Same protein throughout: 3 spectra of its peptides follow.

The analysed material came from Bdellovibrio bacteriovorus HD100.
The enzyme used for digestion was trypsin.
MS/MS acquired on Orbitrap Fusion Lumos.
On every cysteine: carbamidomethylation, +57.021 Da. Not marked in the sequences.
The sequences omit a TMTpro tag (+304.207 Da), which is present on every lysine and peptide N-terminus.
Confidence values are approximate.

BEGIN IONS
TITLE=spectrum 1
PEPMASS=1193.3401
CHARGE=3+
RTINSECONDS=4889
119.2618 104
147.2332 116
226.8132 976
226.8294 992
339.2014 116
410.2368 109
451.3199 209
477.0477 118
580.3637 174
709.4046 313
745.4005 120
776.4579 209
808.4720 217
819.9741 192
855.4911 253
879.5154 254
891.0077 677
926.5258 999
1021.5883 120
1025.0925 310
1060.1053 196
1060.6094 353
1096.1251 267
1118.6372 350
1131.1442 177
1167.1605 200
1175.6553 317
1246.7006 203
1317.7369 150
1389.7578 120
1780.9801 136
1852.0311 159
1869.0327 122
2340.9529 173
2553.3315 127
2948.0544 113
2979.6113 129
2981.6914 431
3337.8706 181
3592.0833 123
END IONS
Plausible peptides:
1. TLEEKWGVSAAAPVAAAAAGPAAAVEEK - 99%
Assigned peaks:
926.53 b(12) 2+
891.01 b(11) 2+
1060.61 b(15) 2+ isotope
1118.64 y(8)
1175.66 y(9)
709.40 y(3)
879.52 y(5)
855.49 b(10) 2+
808.47 y(4)
451.32 y(1)
776.46 b(8) 2+
1246.70 y(10)
1060.11 b(15) 2+
819.97 b(9) 2+
1131.14 b(17) 2+
580.36 y(2)
1852.03 b(12)
1317.74 y(11)
1780.98 b(11)
1869.03 y(18)
1021.59 y(7)
339.20 internal-AAPV
410.24 internal-PVAAA

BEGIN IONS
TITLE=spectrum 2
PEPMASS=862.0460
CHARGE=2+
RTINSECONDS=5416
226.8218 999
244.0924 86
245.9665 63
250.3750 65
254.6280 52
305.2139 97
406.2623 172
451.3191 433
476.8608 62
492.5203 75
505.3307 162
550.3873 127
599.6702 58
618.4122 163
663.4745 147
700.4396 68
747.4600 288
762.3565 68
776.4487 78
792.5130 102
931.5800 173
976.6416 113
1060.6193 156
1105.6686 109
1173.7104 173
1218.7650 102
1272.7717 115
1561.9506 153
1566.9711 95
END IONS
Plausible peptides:
1. TVLEIAELVK - 99%
Assigned peaks:
451.32 y(1)
747.46 b(4)
1173.71 b(8)
931.58 b(6)
406.26 b(1)
618.41 b(3)
505.33 b(2)
1060.62 b(7)
663.47 y(3)
550.39 y(2)
1272.77 b(9)
976.64 y(6)
1105.67 y(7)
1218.77 y(8)
792.51 y(4)
305.21 whole tag

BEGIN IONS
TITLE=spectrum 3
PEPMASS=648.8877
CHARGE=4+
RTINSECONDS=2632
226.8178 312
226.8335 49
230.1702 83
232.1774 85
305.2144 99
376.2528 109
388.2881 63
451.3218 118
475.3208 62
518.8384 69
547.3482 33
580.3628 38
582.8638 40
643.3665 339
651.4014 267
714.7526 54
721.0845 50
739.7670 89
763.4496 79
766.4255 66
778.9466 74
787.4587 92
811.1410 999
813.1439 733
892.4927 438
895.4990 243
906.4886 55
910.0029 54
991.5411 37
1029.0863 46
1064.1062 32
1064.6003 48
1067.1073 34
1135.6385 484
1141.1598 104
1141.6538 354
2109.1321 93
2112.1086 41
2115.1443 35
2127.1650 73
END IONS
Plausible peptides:
1. AVKEGATKEDAEK - 99%
Assigned peaks:
651.40 y(3)
451.32 y(1)
376.25 b(1)
305.21 whole tag
739.77 y(12) 3+
778.95 y(9) 2+
518.84 b(4) 2+
766.43 y(4)
475.32 b(2)
714.75 b(12) 3+
582.86 b(6) 2+
580.36 y(2)
547.35 b(5) 2+

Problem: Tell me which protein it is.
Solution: Large ribosomal subunit protein bL12 (rplL, Q6MJ06).

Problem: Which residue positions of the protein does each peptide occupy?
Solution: TVLEIAELVK (16-25), TLEEKWGVSAAAPVAAAAAGPAAAVEEK (26-53), AVKEGATKEDAEK (95-107).

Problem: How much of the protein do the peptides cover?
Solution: Coverage: 51 of 122 residues, 42%.